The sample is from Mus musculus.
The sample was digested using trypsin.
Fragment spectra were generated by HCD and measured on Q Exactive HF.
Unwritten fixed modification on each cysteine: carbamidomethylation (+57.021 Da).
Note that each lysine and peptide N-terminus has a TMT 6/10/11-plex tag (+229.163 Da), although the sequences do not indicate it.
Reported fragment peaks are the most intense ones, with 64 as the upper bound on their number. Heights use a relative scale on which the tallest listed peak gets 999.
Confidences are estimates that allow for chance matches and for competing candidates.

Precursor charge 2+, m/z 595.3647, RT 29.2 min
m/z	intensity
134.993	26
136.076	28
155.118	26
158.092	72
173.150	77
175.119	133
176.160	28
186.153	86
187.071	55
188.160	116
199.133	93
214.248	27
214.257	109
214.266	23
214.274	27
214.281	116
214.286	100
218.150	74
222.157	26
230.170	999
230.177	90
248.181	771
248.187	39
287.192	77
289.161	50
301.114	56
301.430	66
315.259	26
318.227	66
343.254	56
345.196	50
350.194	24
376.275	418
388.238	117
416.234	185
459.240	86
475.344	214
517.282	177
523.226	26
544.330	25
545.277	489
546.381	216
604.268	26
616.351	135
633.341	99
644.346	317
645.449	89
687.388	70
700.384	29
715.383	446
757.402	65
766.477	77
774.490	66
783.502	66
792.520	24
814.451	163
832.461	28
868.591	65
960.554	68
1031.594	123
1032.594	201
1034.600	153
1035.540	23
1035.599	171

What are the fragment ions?
230.170  intact tag
287.192  b1+
376.275  y1+
388.238  a2+
416.234  b2+
475.344  y2+
517.282  a3+
545.277  b3+
546.381  y3+
616.351  a4+
644.346  b4+
645.449  y4+
687.388  a5+
715.383  b5+
774.490  y5+
814.451  b6+

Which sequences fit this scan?
GEEVAVK
Estimated confidence: very high

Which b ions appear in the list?
b1, b2, b3, b4, b5 and b6.

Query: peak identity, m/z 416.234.
The m/z 416.234 peak is b2+, meaning the first 2 residues (GE), charge 1+.

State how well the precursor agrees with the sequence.
Expected m/z 595.3633; deviation +2.4 ppm.